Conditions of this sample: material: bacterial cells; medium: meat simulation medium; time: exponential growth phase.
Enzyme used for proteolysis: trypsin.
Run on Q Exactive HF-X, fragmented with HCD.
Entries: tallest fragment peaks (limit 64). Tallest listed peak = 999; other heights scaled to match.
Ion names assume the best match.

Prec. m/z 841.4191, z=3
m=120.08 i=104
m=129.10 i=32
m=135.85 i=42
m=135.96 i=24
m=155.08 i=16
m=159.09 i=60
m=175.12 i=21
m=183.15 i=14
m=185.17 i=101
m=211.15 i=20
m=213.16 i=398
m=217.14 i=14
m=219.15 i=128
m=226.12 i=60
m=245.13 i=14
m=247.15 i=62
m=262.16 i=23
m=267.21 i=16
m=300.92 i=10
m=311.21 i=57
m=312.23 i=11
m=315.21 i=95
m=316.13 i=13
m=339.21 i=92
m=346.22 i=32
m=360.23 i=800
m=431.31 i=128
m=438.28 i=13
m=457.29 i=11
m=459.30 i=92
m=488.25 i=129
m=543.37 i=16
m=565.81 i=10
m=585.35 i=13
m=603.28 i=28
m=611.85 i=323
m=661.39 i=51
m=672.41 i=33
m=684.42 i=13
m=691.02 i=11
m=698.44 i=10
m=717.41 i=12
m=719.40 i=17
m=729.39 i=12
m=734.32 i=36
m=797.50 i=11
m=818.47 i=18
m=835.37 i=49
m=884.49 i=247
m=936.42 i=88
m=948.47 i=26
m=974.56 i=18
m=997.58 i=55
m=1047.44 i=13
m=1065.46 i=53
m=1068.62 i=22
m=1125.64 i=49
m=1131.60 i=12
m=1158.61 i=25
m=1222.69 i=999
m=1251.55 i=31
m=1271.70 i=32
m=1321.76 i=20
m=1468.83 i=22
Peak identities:
- imm(F), 120.08
- imm(W), 159.09
- y1, 175.12
- y2, 262.16
- y4, 488.25
- y5, 603.28
- b13++, 729.39
- y6, 734.32
- y7, 835.37
- y8, 936.42
- b9, 948.47
- y9-H2O, 1047.44
- y9, 1065.46
- b11, 1158.61
- y10, 1251.55
- b12, 1271.70
Peptide: FKGLGEMNAPLLWETTMDPESR
Probability: 0.90
Also possible: -
PTMs: none
Chemical formula: C111H172N28O35S2
Theoretical neutral mass: 2521.1981 Da
Mass error: +14.8 ppm
Bond coverage: 11 of 21
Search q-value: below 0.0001
Neutral mass: 2521.235 Da
Probable co-eluting peptide: IVFVPGALPDEVAVVR/2 at m/z 841.00, with b2 213.16, b3 360.23, b4 459.30, y5 543.37, y6 672.41, b8 797.50, y8 884.49, y9 997.58, y10 1068.62, y11 1125.64, y12 1222.69, y13 1321.76, y14 1468.83